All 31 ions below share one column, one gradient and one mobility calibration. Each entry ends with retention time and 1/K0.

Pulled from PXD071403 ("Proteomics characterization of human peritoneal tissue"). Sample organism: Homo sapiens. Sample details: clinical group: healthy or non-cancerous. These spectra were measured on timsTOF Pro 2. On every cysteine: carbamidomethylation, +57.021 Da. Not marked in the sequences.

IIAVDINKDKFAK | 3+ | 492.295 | 14.3 min | 0.775
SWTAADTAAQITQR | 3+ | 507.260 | 19.4 min | 0.788
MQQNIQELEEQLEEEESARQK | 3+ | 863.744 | 26.9 min | 1.044
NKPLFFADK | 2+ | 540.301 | 13.6 min | 0.819
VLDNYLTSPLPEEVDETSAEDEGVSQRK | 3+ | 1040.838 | 27.2 min | 1.042
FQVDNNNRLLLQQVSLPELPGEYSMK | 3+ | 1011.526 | 33.8 min | 0.991
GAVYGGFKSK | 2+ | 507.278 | 6.6 min | 0.868
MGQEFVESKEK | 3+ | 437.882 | 7.4 min | 0.729
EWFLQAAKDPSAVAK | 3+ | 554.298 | 22.9 min | 0.873
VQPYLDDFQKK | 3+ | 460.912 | 14.1 min | 0.734
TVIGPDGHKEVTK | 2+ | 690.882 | 5.0 min | 0.956
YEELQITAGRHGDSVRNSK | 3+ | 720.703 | 8.2 min | 0.914
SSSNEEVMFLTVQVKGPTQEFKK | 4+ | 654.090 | 25.3 min | 0.863
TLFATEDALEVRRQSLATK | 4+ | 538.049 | 19.9 min | 0.790
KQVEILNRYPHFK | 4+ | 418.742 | 12.4 min | 0.720
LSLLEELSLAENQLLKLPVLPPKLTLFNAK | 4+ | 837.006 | 41.9 min | 1.066
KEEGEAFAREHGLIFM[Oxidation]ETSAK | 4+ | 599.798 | 15.8 min | 0.828
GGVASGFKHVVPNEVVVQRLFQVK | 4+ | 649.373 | 28.1 min | 0.905
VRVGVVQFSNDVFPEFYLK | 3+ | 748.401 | 35.0 min | 0.899
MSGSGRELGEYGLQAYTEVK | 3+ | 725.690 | 22.1 min | 0.863
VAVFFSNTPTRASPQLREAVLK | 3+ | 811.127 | 22.8 min | 0.993
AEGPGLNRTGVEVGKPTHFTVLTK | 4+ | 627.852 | 16.3 min | 0.896
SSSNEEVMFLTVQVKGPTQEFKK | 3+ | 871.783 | 25.3 min | 1.053
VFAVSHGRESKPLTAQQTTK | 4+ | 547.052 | 6.6 min | 0.849
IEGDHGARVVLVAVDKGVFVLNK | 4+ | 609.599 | 27.6 min | 0.873
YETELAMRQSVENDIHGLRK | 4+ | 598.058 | 19.4 min | 0.814
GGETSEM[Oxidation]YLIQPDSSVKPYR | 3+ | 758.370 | 17.9 min | 0.946
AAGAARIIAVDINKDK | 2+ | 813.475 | 13.1 min | 1.077
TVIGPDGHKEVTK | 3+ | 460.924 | 4.9 min | 0.749
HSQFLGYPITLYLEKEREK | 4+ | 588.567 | 25.4 min | 0.824
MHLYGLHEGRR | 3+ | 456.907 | 6.8 min | 0.748